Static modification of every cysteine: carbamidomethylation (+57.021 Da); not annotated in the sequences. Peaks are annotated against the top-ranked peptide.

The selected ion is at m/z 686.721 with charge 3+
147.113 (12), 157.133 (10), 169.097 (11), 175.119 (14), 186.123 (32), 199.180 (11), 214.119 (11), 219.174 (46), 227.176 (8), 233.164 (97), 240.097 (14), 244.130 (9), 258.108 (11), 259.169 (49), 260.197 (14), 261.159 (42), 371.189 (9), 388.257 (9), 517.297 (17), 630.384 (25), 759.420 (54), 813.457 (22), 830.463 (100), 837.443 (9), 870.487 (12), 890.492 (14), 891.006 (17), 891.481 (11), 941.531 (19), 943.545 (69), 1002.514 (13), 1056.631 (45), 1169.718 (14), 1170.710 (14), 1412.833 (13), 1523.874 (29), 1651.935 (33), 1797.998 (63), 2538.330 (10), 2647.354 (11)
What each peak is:
  147.113 y1
  199.180 int IL-CO
  227.176 int IL
  233.164 a2
  240.097 int EQ-H2O
  244.130 int N[Deamidated]K
  258.108 int EQ
  260.197 y2
  261.159 b2
  388.257 y3
  517.297 y4
  630.384 y5
  759.420 y6
  830.463 y7
  890.492 y15-H2O(2+)
  943.545 y8
  1056.631 y9
  1169.718 y10
  1412.833 y12
  1651.935 y14-NH3
  1797.998 y15
Peptide: FLEQQN[Deamidated]KILLAELEQLK
How sure: good, 95%
Next best: none in contention
Chemical formula: C94H156N22O29
Intensity explained: 66%
Bonds covered: 12 of 16
Source protein: Vimentin (VIM, P08670)
Protein positions: 123-139
Protein's organism: Homo sapiens

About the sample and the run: This sample is of Homo sapiens origin. FFPE kidney sections on PEN slides, deparaffinized; glomeruli laser-microdissected; proteins extracted by heating at 98°C in Tris/zwittergent, reduced with TCEP, alkylated with iodoacetamide, digested with trypsin/LysC; label-free LC-MS/MS on Q Exactive. Experimental condition: material: kidney glomeruli (laser-microdissected, FFPE biopsy); clinical group: membranous nephropathy. The proteins underwent trypsin digestion. Instrument | Q Exactive.